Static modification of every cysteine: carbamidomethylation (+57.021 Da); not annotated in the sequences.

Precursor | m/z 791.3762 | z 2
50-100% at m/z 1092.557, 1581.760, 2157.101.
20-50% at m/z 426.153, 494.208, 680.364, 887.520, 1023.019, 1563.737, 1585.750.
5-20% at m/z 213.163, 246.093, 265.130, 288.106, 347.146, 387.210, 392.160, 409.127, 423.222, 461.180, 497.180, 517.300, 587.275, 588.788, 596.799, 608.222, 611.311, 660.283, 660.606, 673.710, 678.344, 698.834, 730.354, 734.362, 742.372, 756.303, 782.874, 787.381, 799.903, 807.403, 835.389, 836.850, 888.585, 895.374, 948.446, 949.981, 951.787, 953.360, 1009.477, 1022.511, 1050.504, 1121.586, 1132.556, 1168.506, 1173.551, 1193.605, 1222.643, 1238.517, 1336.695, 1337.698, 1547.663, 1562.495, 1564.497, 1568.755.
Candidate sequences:
  NMGGTAQELYEAGIK, leaning
Observed mass: 1580.738 Da
Ions assigned:
517.300	y5
680.364	y6
1121.586	y10
1222.643	y11
1336.695	y13
734.362	y14++
246.093	b2
461.180	b5
660.283	b7
782.874	precursor-NH3++
1581.760	precursor
1337.698	y13 iso1

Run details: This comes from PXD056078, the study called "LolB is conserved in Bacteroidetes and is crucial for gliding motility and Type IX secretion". This one is from Flavobacterium johnsoniae. The sample was digested using trypsin. Instrument | timsTOF Pro.